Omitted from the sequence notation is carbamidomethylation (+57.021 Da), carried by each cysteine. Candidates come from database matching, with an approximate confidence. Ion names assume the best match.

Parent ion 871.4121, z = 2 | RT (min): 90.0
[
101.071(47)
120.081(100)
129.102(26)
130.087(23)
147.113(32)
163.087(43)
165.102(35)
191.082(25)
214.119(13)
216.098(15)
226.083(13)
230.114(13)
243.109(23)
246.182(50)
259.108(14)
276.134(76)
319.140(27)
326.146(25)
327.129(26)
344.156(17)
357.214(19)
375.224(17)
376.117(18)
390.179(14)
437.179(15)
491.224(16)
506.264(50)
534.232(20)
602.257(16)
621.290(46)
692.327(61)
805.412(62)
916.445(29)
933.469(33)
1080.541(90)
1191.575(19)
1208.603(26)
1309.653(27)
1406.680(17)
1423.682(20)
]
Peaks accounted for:
ion	m/z
y(1) +K	147.113
y(2) +V	246.182
y(3) +E	375.224
y(4) +M	506.264
y(5) +D	621.290
y(6) +A	692.327
y(7) +L	805.412
y(8) +Q	933.469
y(9) +F	1080.541
y(10) +Q	1208.603
y(11) +T	1309.653
y(12) +N	1423.682
b(1) +[Carbamyl]-F	191.082
b(2) +Q	319.140
b(4) +NT	534.232
y(1)-H2O	129.102
y(1)-NH3	130.087
y(3)-H2O	357.214
y(8)-NH3	916.445
y(10)-NH3	1191.575
a(1)	163.087
int. NT	216.098
int. TQ	230.114
int. QN	243.109
int. QF	276.134
int. QNT-H2O	326.146
int. QNT	344.156
int. DME	376.117
int. NTQF	491.224
immonium Q	101.071
immonium F	120.081
Putative peptide: [Carbamyl]-FQNTQFQLADMEVK
Certainty: highly likely, 85%
Alternatives: none of these [less likely, 15%]
Modifications: carbamylation on the N-terminus
Molecular formula: C76H116N20O25S
Calculated monoisotopic mass: 1740.8141 Da
Matched intensity: 87%
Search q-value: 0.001
From protein: Butyryl-CoA dehydrogenase (bcd2, Q18AQ1)
Residues: 277-290
Organism: Clostridioides difficile
Stretches of unproven order: none

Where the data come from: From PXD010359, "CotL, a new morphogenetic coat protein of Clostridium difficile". Organism: Clostridioides difficile 630. Experimental condition: strain: 630; material: spores; extract: total spore proteins, urea 8 M. The protease used was trypsin. The fragmentation method was HCD, and the measurements were made on Q Exactive HF.